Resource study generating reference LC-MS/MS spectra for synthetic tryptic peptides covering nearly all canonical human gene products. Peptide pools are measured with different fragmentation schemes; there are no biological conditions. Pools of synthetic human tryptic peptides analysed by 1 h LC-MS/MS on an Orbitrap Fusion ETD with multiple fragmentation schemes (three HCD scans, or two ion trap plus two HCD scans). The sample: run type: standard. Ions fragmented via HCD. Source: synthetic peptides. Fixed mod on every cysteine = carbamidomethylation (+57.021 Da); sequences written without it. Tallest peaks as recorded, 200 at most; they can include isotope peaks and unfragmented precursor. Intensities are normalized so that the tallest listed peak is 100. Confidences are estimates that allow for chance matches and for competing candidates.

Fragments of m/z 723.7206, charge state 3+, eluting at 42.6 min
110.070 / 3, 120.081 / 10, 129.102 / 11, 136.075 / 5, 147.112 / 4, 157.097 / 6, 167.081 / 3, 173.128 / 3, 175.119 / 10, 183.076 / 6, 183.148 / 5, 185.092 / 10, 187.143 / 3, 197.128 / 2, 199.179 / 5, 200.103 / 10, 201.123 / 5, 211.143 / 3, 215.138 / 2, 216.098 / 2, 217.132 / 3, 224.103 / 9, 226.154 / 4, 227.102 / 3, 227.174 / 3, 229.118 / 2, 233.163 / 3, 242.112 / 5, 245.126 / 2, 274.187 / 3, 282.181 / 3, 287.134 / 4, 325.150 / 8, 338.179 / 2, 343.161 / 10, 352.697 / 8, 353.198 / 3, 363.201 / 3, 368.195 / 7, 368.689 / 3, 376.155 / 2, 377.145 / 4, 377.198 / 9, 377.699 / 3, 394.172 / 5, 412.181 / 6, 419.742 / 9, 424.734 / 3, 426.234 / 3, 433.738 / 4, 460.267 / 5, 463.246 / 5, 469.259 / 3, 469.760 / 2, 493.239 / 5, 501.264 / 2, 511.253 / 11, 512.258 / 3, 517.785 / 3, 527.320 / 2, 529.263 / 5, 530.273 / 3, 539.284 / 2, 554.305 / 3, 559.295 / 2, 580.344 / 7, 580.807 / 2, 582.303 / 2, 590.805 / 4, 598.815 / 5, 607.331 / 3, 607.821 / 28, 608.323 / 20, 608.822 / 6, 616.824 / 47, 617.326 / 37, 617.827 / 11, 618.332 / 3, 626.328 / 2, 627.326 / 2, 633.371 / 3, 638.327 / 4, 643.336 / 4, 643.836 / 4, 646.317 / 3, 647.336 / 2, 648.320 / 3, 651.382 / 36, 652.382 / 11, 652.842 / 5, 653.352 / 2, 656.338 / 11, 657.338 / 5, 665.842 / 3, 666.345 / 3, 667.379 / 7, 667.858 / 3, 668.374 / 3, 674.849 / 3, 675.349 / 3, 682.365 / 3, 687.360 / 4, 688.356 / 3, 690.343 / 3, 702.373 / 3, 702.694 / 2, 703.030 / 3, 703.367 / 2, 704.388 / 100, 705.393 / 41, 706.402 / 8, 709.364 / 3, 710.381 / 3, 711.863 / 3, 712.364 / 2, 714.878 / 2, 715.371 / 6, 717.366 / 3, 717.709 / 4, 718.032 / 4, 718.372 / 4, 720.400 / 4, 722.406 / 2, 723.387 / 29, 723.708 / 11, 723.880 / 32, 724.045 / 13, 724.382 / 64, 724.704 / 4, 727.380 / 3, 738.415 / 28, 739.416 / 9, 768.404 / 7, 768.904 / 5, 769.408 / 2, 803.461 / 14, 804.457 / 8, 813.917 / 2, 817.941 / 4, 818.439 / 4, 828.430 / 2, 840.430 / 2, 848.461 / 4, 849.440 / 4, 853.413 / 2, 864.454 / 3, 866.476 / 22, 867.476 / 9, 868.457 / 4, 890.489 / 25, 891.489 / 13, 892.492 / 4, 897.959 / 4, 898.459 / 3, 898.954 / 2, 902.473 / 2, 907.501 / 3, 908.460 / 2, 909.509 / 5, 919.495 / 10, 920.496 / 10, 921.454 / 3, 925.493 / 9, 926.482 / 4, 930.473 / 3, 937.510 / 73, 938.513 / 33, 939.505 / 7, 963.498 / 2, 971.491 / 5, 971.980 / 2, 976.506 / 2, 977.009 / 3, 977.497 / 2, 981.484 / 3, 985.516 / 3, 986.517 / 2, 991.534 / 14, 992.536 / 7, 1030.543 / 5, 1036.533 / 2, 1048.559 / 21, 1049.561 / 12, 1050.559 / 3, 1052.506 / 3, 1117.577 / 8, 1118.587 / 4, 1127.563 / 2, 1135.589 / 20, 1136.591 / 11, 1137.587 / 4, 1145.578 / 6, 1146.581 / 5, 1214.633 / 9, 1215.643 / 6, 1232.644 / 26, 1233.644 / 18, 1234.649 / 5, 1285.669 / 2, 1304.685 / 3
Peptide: AQSPKGSPLAPSGTSVPFWVR, probability 0.99
Modifications: none
Mass error: +1.0 ppm
Intensity explained: 60%
Bond coverage: 16 of 20
Observed mass: 2168.140 Da
Ion assignments:
704.388 → y5
937.510 → b10
616.824 → y11(2+)
705.393 → y5 M+1
617.326 → y11(2+) M+1
938.513 → b10 M+1
607.821 → y11-H2O(2+)
1232.644 → y11
890.489 → y7
866.476 → b9
1048.559 → y9
1135.589 → y10
608.323 → y11-H2O(2+) M+1
1233.644 → y11 M+1
991.534 → y8
803.461 → y6
891.489 → y7 M+1
1049.561 → y9 M+1
656.338 → b7
617.827 → y11(2+) M+2
1136.591 → y10 M+1
200.103 → b2
920.496 → b10-H2O M+1
185.092 → int(SP)
919.495 → b10-H2O
343.161 → int(PSGT)
175.119 → y1
120.081 → Imm-F
224.103 → int(GSP-H2O)
377.198 → b8(2+)
867.476 → b9 M+1
1214.633 → y11-H2O
706.402 → y5 M+2
1117.577 → y10-H2O
352.697 → y5(2+)
804.457 → y6 M+1
368.195 → b8-H2O(2+)
580.344 → int(PKGSPL)
992.536 → y8 M+1
1215.643 → y11-H2O M+1
157.097 → int(SP-CO)
608.822 → y11-H2O(2+) M+2
183.076 → b2-NH3
460.267 → y3
1234.649 → y11 M+2
183.148 → int(PL-CO)
242.112 → int(GSP)
529.263 → int(PSGTSV)
1030.543 → y9-H2O
657.338 → b7 M+1
687.360 → y5-NH3
848.461 → b9-H2O
638.327 → b7-H2O
849.440 → b9-NH3
643.836 → y12-NH3(2+)
433.738 → b9(2+)
287.134 → b3
892.492 → y7 M+2
643.336 → y12-H2O(2+)
1118.587 → y10-H2O M+1
226.154 → int(PK)
1137.587 → y10 M+2
377.699 → b8(2+) M+1
353.198 → y5(2+) M+1
517.785 → b11(2+)
469.259 → b10(2+)
368.689 → b8-NH3(2+)
211.143 → int(PL)
282.181 → int(PLA)
530.273 → int(VPFW)
1050.559 → y9 M+2
217.132 → int(PF-CO)
675.349 → b15-H2O(2+) M+1
674.849 → b15-H2O(2+)
607.331 → y4
167.081 → int(SP-H2O)
618.332 → y11(2+) M+3
274.187 → y2
424.734 → b9-H2O(2+)
469.760 → b10(2+) M+1
197.128 → int(VP)
580.807 → b13-H2O(2+)
559.295 → y10-H2O(2+)
216.098 → int(QS)
245.126 → int(PF)
1285.669 → y12-H2O